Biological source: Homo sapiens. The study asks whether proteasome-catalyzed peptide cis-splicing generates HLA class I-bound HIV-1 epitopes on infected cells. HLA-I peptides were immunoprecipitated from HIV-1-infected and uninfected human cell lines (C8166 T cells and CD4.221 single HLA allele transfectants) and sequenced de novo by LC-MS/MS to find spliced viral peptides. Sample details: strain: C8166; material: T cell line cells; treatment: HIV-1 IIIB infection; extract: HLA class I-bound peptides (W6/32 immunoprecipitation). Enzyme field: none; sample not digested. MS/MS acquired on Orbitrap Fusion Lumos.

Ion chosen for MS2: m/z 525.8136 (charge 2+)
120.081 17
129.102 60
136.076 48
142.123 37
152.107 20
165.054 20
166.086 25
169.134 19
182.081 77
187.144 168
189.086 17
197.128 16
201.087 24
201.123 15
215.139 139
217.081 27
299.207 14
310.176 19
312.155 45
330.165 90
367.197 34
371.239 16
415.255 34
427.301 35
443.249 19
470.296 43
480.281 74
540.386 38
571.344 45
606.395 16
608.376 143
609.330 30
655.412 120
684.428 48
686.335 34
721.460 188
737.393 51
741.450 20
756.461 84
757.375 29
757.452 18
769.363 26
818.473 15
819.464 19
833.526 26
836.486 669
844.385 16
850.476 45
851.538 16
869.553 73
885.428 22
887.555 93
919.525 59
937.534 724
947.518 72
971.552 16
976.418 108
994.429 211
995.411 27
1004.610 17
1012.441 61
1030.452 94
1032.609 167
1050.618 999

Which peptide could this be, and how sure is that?
LTDIKLGKY, probability 99%

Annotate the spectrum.
136.076,imm(Y)
182.081,y1
187.144,a2
189.086,int. TD-CO
197.128,b2-H2O
215.139,b2
217.081,int. TD
299.207,int. KLG
310.176,y2
312.155,b3-H2O
330.165,b3
367.197,y3
415.255,a4
427.301,int. KLGK
443.249,b4
470.296,int. DIKL
480.281,y4
571.344,b5
608.376,y5
684.428,b6
721.460,y6
741.450,b7
818.473,y7-H2O
819.464,y7-NH3
836.486,y7
851.538,b8-H2O
919.525,y8-H2O
937.534,y8
1050.618,p